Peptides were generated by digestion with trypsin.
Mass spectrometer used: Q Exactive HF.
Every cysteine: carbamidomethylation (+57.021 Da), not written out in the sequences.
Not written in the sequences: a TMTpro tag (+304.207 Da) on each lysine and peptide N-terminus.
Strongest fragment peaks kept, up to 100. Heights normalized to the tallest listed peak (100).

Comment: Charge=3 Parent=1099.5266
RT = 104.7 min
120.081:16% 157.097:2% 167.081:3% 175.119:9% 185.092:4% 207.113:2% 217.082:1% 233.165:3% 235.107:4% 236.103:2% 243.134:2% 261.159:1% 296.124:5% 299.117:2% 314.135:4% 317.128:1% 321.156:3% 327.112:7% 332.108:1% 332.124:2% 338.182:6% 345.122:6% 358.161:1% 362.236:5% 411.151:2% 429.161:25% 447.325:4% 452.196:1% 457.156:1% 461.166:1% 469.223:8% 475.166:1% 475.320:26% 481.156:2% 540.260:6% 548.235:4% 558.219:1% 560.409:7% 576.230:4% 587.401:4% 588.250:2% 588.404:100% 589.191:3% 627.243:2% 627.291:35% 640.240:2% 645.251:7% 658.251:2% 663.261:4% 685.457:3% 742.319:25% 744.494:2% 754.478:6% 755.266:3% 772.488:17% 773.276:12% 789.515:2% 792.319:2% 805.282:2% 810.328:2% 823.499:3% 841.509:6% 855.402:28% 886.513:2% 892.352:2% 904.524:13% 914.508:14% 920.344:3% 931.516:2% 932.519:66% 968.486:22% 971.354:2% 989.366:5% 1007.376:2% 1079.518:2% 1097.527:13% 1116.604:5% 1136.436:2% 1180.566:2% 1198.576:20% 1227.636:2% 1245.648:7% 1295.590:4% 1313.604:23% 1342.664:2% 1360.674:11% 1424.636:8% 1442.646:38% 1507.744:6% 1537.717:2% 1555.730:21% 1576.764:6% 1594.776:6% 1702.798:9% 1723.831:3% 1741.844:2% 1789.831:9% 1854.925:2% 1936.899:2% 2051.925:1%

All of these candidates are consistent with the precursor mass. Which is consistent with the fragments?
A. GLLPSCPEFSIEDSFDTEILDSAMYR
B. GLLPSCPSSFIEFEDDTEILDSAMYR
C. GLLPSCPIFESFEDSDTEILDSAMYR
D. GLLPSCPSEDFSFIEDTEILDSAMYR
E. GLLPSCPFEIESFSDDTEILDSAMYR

Option D, GLLPSCPSEDFSFIEDTEILDSAMYR. Compare the matched b and y ions: 17 for A, 18 for B, 17 for C, 30 for D and 17 for E.

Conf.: 99%
Peak labels:
  588.404 b3+
  932.519 b6+
  1442.646 y12+
  627.291 y5+
  855.402 y7+
  475.320 b2+
  742.319 y6+
  429.161 internal PSED
  1313.604 y11+
  968.486 y8+
  1555.730 y13+
  1198.576 y10+
  772.488 b5+
  120.081 imm(F)
  914.508 b6-H2O+
  904.524 a6+
  1097.527 y9+
  1360.674 b10+
  1702.798 y14+
  175.119 y1+
  1789.831 y15+
  1424.636 y12-H2O+
  469.223 y3+
  327.112 internal PSC-H2O
  560.409 a3+
  1245.648 b9+
  338.182 y2+
  1576.764 b12-H2O+
  754.478 b5-H2O+
  1507.744 b11+
  540.260 y4+
  1594.776 b12+
  345.122 internal PSC
  1116.604 b8+
  296.124 internal PSE-H2O
  362.236 b1+
  576.230 internal PSEDF
  314.135 internal PSE
  235.107 internal FS
  185.092 internal PS
  663.261 internal PSEDFS
  1295.590 y11-H2O+
  447.325 a2+
  321.156 y2-NH3+
  233.165 internal FI-CO
  167.081 internal PS-H2O
  685.457 b4+
  1723.831 b13-H2O+
  1227.636 b9-H2O+
  1342.664 b10-H2O+
  157.097 internal PS-CO
  1741.844 b13+
  658.251 internal PSCPSE
  1537.717 y13-H2O+
  243.134 internal IE
  207.113 internal FS-CO
  1079.518 y9-H2O+
  1936.899 y16+
  1180.566 y10-H2O+
  1854.925 b14+
  744.494 a5+
  217.082 internal SE
  332.108 internal SED
  452.196 y3-NH3+
  261.159 internal FI
  358.161 internal IED
  2051.925 y17+
  475.166 internal EDTE